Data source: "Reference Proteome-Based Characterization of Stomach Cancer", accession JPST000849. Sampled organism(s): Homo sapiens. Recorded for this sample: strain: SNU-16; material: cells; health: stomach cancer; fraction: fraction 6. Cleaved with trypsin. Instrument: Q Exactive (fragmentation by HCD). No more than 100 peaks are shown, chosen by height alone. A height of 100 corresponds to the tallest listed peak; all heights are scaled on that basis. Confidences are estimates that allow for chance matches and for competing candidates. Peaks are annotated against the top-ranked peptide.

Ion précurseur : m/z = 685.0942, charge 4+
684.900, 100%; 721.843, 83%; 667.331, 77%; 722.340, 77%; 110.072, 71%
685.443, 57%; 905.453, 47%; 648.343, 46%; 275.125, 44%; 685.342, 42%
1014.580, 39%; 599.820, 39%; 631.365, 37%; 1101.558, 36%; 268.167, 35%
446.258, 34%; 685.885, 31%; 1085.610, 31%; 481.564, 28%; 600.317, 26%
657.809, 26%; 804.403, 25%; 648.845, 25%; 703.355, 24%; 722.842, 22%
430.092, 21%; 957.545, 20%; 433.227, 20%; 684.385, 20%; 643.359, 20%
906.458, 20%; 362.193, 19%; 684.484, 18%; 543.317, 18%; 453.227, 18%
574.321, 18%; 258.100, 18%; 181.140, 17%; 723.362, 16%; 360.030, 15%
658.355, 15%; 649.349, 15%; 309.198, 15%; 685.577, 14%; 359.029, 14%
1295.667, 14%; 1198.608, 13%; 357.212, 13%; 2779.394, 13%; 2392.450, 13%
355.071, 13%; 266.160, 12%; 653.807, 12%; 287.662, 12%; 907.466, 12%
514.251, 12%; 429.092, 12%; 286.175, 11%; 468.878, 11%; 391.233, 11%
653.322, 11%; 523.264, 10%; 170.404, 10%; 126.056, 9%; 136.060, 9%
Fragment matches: y1 = 181.140, y3 = 309.198, y4 = 446.258, y5 = 574.321, y5 2+ = 287.662, y6 = 703.355, y7 = 804.403, y8 = 905.453, y8 2+ = 453.227, y10 = 1101.558, y11 = 1198.608, y11 2+ = 599.820, y12 = 1295.667, y12 2+ = 648.343, b2 = 275.125, b13 2+ = 657.809, b14 2+ = 721.843, b14 3+ = 481.564, int PPPV = 391.233, imm(H) = 110.072, y11 2+ isotope = 600.317, y12 2+ isotope = 648.845, y12 2+ 2nd isotope = 649.349, b14 2+ isotope = 722.340, b14 2+ 2nd isotope = 722.842, y8 isotope = 906.458, y8 2nd isotope = 907.466
Putative IDs:
  HHSDGSVSLSGHLQPPPVTTEQHGAR[Label:13C(6)] - very likely
Molecular formula: C109[13C]6H179N39O39
Calculated monoisotopic mass: 2736.3424 Da
Share of listed intensity explained: 48%
Bonds covered: 12 of 25
Observed mass: 2736.348 Da
Residues whose order the peaks leave open: S3-L13, P17-V18, G24-A25